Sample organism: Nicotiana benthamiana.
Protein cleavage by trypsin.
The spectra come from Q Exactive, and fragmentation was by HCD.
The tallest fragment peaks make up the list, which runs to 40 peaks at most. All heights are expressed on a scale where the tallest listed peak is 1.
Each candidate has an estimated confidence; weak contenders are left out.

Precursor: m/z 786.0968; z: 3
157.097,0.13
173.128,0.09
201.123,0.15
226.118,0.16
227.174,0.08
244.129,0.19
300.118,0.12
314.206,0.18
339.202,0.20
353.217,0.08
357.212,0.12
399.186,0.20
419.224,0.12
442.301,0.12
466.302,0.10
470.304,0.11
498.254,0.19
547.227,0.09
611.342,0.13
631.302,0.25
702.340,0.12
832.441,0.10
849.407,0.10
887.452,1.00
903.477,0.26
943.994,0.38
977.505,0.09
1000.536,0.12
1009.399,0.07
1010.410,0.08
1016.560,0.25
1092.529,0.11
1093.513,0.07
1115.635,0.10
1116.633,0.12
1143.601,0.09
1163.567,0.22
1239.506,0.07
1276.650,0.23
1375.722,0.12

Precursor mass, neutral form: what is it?
In daltons, 2355.269, from (m/z − 1.00728) × 3.

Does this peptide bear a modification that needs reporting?
No, none.

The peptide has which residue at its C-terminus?
Lysine [K].

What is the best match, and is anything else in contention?
GVSLLLPSDVVIADKFAPDANSK
Certainty: confident, 99%
Lower-ranked matches: none close

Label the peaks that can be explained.
b2 = 157.097, internal SL-CO = 173.128, internal SL = 201.123, b3-H2O = 226.118, internal LL = 227.174, b3 = 244.129, internal PSD = 300.118, internal SLL = 314.206, b4-H2O = 339.202, b4 = 357.212, internal PSDV = 399.186, y4 = 419.224, internal PSDVV = 498.254, internal PSDVVI = 611.342, y6 = 631.302, y7 = 702.340, y8 = 849.407, y17++ = 887.452, y18++ = 943.994, y9 = 977.505, y19++ = 1000.536, y10 = 1092.529, y11 = 1163.567, y12 = 1276.650, y13 = 1375.722
Probable co-eluting peptide: LPM(+15.99)FGC(+57.02)TDATQVLAEVEEAKK (3+, m/z 785.05): y7 = 832.441, y8 = 903.477, y9 = 1016.560, y10 = 1115.635